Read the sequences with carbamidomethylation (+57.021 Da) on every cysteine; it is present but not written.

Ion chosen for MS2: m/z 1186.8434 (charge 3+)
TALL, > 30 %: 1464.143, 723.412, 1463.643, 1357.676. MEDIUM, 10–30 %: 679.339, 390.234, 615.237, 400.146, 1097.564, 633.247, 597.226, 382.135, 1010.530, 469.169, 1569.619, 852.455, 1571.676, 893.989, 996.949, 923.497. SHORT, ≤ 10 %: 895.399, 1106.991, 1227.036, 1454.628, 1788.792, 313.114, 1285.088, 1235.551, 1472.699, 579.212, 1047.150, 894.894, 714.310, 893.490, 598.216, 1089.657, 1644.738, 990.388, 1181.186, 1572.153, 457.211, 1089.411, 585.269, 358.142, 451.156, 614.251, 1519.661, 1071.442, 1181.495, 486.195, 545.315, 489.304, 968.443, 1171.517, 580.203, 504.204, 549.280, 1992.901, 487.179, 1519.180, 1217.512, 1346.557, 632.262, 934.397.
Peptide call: QGSGSSQ(deam)PMEVQEGYGFGSGDDPYSSAEPHVSGVK
Conf.: 65%
Other contenders: QGSGSSQPMEVQ(deam)EGYGFGSGDDPYSSAEPHVSGVK (5%); anything else (30%)
Marked peaks under the best match:
1464.143	y28++ M+1
723.412	y7
1463.643	y28++
1357.676	y13
679.339	y13++
390.234	y4
615.237	b7-H2O
400.146	b5-NH3
1097.564	y11
633.247	b7
1010.530	y10
852.455	y8
1571.676	y30++
996.949	y20++
923.497	y9
895.399	y18++ M+1
1106.991	y22++
1227.036	y24-NH3++
1454.628	y28-H2O++
1788.792	y18
313.114	b4-NH3
1285.088	y25++
1235.551	y24++
1472.699	y14
894.894	y18++
714.310	internal PMEVQE
1644.738	y16
990.388	b10
1181.186	precursor-NH3+++
457.211	internal PMEV
585.269	internal PMEVQ
358.142	internal Q(deam)PM
1519.661	y29-NH3++
1071.442	b11-H2O
486.195	b6-H2O
489.304	y5
968.443	y19++
1171.517	y23++
504.204	b6
549.280	y11++
1992.901	y20
487.179	b6-NH3
1519.180	y29-H2O++
1217.512	b12
1346.557	b13

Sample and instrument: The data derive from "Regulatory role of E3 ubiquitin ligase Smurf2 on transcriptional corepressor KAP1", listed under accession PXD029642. Species: Homo sapiens. Conditions of this sample: strain: HEK293T; material: cells; genotype: FLAG-KAP1 overexpression. The peptides result from digestion with trypsin. The peptide ions were fragmented by HCD; the mass spectrometer was Q Exactive.